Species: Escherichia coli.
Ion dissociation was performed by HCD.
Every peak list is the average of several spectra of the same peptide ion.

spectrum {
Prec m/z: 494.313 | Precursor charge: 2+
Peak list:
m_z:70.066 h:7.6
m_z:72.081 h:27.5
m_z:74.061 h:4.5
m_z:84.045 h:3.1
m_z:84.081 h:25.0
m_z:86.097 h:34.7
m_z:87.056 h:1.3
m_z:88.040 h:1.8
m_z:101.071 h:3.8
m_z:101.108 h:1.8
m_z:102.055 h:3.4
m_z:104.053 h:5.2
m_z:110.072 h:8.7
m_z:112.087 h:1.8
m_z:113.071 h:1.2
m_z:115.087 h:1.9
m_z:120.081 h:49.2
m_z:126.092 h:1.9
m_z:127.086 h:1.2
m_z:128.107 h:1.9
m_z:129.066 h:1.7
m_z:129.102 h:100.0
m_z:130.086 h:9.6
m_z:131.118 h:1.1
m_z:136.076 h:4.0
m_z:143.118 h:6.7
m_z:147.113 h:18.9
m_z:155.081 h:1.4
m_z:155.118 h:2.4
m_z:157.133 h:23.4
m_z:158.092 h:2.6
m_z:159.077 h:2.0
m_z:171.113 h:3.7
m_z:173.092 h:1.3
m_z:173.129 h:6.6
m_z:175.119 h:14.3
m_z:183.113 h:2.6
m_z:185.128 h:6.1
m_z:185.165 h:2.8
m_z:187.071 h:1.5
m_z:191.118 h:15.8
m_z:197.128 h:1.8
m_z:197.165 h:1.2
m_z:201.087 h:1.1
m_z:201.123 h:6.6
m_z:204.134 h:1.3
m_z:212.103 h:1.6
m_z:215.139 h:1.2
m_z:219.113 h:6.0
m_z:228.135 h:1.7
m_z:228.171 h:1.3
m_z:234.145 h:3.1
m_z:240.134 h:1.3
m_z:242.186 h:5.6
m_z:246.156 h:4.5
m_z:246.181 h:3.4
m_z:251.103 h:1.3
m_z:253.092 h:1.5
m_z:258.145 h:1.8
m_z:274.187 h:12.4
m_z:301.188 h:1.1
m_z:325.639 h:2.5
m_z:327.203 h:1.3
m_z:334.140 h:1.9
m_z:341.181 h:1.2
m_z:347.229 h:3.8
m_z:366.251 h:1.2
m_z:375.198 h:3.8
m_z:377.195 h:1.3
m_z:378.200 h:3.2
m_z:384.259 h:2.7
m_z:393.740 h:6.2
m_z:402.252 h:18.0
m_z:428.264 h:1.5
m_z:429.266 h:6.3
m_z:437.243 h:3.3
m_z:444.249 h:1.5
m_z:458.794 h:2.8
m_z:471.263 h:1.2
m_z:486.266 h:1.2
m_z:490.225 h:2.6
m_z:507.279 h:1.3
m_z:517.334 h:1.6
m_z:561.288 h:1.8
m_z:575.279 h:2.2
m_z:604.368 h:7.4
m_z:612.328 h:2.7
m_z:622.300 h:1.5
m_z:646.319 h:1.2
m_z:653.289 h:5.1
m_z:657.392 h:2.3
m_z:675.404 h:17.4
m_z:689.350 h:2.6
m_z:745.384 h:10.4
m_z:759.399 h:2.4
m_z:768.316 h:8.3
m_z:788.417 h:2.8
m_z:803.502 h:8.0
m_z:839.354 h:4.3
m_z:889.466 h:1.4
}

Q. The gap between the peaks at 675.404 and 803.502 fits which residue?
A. For a gap of 128.098, the match is lysine (K), with residue mass 128.095.

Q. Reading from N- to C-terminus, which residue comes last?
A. K (lysine).

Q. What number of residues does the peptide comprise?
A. Residue count: 10.

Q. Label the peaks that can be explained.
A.
mz,ion
147.113,y1 +K
246.181,y2 +V
347.229,y3 +T
517.334,y5 +GI
604.368,y6 +S
675.404,y7 +A
803.502,y8 +K
402.252,y8^2+
458.794,y9^2+ +L
185.128,b2 +AL
384.259,b4 +KA
129.102,y1-H2O
130.086,y1-NH3
228.171,y2-H2O
657.392,y7-H2O
393.740,y8-NH3^2+
366.251,b4-H2O
157.133,a2
240.134,internal SGI-H2O
258.145,internal SGI
72.081,imm V
74.061,imm T
84.081,imm K-NH3
86.097,imm L/I
101.108,imm K

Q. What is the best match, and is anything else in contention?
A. ALKASGITVK (confidence 99%)